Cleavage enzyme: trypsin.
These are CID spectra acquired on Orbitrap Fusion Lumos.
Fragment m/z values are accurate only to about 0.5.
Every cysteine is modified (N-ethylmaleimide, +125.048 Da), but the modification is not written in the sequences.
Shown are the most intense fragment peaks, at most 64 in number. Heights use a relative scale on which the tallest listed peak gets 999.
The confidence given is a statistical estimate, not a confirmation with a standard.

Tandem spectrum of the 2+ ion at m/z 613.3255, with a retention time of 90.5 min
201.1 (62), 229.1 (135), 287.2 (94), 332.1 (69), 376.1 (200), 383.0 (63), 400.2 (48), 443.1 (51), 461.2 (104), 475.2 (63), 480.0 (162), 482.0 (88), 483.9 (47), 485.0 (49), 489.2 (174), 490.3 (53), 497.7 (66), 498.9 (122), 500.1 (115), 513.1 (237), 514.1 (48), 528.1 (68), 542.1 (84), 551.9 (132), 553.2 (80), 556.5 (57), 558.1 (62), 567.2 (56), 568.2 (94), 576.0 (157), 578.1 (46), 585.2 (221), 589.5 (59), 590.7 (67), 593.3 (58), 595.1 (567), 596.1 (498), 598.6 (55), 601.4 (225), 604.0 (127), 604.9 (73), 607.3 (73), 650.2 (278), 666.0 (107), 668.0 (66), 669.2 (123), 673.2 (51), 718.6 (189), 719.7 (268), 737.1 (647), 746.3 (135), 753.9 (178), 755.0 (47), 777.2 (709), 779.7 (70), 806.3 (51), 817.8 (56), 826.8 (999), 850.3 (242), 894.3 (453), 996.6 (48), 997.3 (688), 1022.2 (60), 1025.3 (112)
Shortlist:
1. VEFLSGIFEGK (confidence 99%)
PTMs: none; Elemental formula: C58H88N12O17; Error: -2.1 ppm; Explained intensity: 32%; Bonds covered: 7 of 10; Order not fixed by the main ion series: V1-E2, F8-E9, G10-K11
Peak labels: 480.0: y4; 593.3: y5 +I; 650.2: y6 +G; 737.1: y7 +S; 850.3: y8 +L; 997.3: y9 +F; 229.1: b2 +VE; 376.1: b3 +F; 489.2: b4 +L; 576.0: b5 +S; 746.3: b7 +GI; 1022.2: b9 +FE; 558.1: b5-H2O; 201.1: a2; 461.2: a4; 604.0: parent-H2O²⁺; 490.3: b4 isotope